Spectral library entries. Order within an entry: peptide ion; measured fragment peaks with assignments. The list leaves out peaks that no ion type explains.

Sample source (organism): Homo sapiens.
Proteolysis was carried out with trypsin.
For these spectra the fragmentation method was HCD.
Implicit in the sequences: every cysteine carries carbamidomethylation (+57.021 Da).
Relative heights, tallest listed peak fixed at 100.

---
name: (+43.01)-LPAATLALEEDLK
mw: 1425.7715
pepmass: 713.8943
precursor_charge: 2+
mz: [129.1021,130.0860,141.1022,147.1128,157.0972,157.1335,169.0971,185.1285,187.1439,201.1232,215.1390,229.1182,240.1342,242.1861,243.1333,244.1287,245.0760,254.1499,260.1967,268.1660,286.1762,297.1924,314.1705,325.1868,341.1814,358.1608,374.1181,375.2236,396.2238,454.2654,479.2604,486.2556,487.2036,504.2667,525.3004,592.3453,615.2972,633.3090,635.8504,681.3969,746.3906,817.4297,930.5146,1031.5624,1084.5920,1102.5961,1155.6273,1173.6367,1270.6929]
intensity: [43,15,57,45,7,8,83,10,7,28,10,18,76,11,10,8,8,24,71,13,14,7,10,14,39,9,18,22,9,13,7,12,16,37,18,7,10,41,8,8,34,100,54,48,17,57,11,43,12]
assignment: ["a1","y1-NH3","internal PA-CO","y1","b1","internal LA-CO","internal PA","internal LA","internal TL-CO","internal DL-CO","internal TL","internal DL","internal PAA","y2-H2O","internal LE","internal AAT","internal ED","b2","y2","internal ATL-H2O","internal ATL","a3","internal ALE","b3","internal PAAT","internal EDL","internal EED","y3","b4","internal PAATL","b5-H2O","y4-H2O","internal LEED","y4","internal PAATLA","b6-H2O","y5-H2O","y5","y12++","b7","y6","y7","y8","y9","y10-H2O","y10","y11-H2O","y11","y12"]
Reliability: 0.99

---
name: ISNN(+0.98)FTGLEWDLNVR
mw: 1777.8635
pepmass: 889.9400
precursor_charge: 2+
mz: [120.0809,158.0921,173.1284,175.1190,183.1126,184.0715,201.1233,202.0823,228.1339,230.0769,235.1075,263.1037,274.1865,299.0985,306.1444,317.1089,377.1434,388.2311,430.1943,464.1772,484.2883,501.3132,616.3456,802.4207,931.4621,1044.5428,1101.5698,1202.6161,1349.6835,1464.7157]
intensity: [25,3,6,25,6,3,16,19,4,7,6,4,8,4,3,47,5,23,13,3,5,100,32,83,76,18,95,83,26,5]
assignment: ["imm F","y1-NH3","a2","y1","b2-H2O","internal SN-H2O","b2","internal SN","internal LN","internal NN(+0.98)","internal N(+0.98)F-CO","internal N(+0.98)F","y2","internal SNN(+0.98)-H2O","internal FTG","internal SNN(+0.98)","internal NN(+0.98)F","y3","b4","internal SNN(+0.98)F","y4-NH3","y4","y5","y6","y7","y8","y9","y10","y11","y12"]
Reliability: 0.95